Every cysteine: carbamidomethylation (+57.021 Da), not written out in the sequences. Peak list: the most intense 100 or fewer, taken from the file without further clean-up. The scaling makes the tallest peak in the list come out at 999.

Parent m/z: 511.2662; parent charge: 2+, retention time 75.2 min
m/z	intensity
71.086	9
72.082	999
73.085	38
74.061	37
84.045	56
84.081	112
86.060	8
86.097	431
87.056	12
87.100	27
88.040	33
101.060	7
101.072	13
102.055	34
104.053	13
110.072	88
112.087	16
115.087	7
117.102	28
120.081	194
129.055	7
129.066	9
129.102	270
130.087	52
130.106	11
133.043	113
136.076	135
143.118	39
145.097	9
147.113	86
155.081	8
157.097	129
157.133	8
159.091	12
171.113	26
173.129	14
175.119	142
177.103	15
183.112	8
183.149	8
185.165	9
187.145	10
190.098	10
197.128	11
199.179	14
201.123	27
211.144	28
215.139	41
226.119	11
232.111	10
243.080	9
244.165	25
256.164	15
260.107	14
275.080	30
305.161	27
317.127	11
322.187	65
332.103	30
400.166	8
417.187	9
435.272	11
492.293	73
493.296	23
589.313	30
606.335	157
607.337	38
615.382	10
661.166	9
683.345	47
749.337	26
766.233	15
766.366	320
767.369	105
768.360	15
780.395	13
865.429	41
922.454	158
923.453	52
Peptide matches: {"VGVCNGIFR": 0.99}
Modifications: only the fixed ones
Cleavages seen: 8 of 8
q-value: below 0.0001
From protein: Ribulose bisphosphate carboxylase/oxygenase activase, chloroplastic (RCAalpha, D4N5G0)
Residues whose order the peaks leave open: none
Peak assignments: 72.082: imm(V), 73.085: imm(V)+i, 86.097: imm(L/I), 87.056: imm(N), 87.100: imm(L/I)+i, 112.087: imm(R-NH3), 120.081: imm(F), 129.102: a2, 130.106: a2+i, 133.043: imm(C(cam)), 143.118: internal GI-CO, 157.097: b2, 171.113: internal GI, 175.119: y1, 232.111: internal VC-CO, 256.164: b3, 260.107: internal VC, 275.080: internal CN, 305.161: y2-NH3, 317.127: internal GVC, 322.187: y2, 332.103: internal CNG, 435.272: y3, 492.293: y4, 493.296: y4+i, 589.313: y5-NH3, 606.335: y5, 607.337: y5+i, 749.337: y6-NH3, 766.366: y6, 767.369: y6+i, 865.429: y7, 922.454: y8, 923.453: y8+i

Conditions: The sample was sourced from Glycine max. Soybean seeds were inoculated with the rhizobacteria Rhizobium sp. SL42, Hydrogenophaga sp. SL48, or both, with or without Bradyrhizobium japonicum, and grown under optimal or 150 mM NaCl conditions. Leaf proteomes were compared between inoculated and control plants to study growth promotion and salt stress responses. Recorded for this sample: material: leaf; setting: growth chamber, vermiculite; time: 28 days after planting. enzyme=trypsin. Note that the instrument was Q Exactive HF.